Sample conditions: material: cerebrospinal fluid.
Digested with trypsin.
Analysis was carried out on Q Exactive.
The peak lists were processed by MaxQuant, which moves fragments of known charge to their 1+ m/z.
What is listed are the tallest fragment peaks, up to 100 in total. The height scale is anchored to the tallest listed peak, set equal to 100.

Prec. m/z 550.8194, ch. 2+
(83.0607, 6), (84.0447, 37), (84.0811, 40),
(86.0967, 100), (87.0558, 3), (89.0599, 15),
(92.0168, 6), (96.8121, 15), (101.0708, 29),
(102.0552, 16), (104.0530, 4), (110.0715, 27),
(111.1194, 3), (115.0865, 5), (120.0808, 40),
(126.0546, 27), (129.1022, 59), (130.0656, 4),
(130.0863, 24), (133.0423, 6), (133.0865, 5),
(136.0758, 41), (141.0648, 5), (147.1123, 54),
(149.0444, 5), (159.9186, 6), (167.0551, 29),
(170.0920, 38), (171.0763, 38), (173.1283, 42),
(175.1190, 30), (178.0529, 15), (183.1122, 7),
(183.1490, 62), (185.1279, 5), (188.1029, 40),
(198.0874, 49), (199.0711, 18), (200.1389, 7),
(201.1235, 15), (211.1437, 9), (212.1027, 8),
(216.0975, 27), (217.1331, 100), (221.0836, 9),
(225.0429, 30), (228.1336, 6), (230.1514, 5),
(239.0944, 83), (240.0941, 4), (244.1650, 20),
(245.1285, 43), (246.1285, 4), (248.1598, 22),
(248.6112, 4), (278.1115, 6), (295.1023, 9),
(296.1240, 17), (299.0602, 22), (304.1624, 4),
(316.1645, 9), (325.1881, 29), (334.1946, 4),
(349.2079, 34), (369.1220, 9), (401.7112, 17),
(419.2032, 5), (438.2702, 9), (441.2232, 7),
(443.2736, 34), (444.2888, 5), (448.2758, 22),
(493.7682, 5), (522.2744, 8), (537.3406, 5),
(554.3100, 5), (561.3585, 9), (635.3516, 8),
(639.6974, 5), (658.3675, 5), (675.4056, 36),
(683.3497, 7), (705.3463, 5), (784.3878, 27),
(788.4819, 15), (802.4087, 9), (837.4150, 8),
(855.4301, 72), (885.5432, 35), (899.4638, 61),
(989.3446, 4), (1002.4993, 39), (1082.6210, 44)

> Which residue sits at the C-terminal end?
Lysine (K).

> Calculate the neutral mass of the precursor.
The value is 1099.624 Da, the product of (m/z − 1.00728) and 2.

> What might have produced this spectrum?
QSPINIVTTK (99%)

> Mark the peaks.
84.0447 immonium Q-17
84.0811 immonium K-17
86.0967 immonium L/I
87.0558 immonium N
101.0708 a1
129.1022 y1-18
130.0863 y1-17
147.1123 y1
188.1029 a2
198.0874 b2-18
199.0711 b2-17
216.0975 b2
230.1514 y2-18
248.1598 y2
296.1240 b3-17
325.1881 int. PIN
349.2079 y3
438.2702 int. PINI
443.2736 y8(2+)
448.2758 y4
537.3406 int. PINIV
561.3585 y5
635.3516 b6-18
675.4056 y6
788.4819 y7
885.5432 y8

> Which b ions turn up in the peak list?
b2.

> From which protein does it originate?
Carbonic anhydrase 4 (CA4, P22748), residues 51 to 60.